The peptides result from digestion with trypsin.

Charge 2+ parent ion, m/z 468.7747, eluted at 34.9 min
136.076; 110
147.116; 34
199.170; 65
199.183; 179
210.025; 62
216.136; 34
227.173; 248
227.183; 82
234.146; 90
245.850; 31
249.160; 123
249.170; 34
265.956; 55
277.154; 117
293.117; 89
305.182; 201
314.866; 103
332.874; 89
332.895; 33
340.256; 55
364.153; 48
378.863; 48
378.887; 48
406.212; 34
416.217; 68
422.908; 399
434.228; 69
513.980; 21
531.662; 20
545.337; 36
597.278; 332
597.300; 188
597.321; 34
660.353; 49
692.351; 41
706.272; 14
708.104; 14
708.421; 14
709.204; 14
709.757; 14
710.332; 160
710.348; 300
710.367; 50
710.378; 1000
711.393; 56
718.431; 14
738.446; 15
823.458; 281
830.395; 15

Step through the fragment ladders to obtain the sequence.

The precursor appears at m/z 468.7747 with charge 2+; its neutral mass is 935.535 Da.

Take water plus a proton (19.018) as the start and read the y series from the C-terminus:
y2 234.146: +215.128 = a mass that would fit K + S
y3 305.182: +71.036 = A
y4 434.228: +129.046 = E
y5 597.278: +163.050 = Y
y6 710.367: +113.089 = L/I
y7 823.458: +113.091 = L/I
Between the last y ion and the whole peptide (MH+): 113.08 = L/I

b series, read from the N-terminus, beginning at a proton (1.007):
b2 227.173: +226.166 = a mass that would fit L/I + L/I
b3 340.256: +113.083 = L/I

Together the steps give LLLYEA{215.128}, with each open stretch written as its mass. Mass does not tell L from I, so L stands for either.

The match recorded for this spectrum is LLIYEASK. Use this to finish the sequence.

215.128 = SK (calculated 215.127)
Its calculated mass is 935.533 Da, and the precursor gives 935.535.

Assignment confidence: 0.99
Fragment ions: 597.28 [y5], 823.46 [y7], 227.17 [b2], 305.18 [y3], 199.18 [a2], 136.08 [Imm-Y], 234.15 [y2], 434.23 [y4], 416.22 [y4-18], 340.26 [b3], 710.37 [y6], 692.35 [y6-18], 216.14 [y2-18]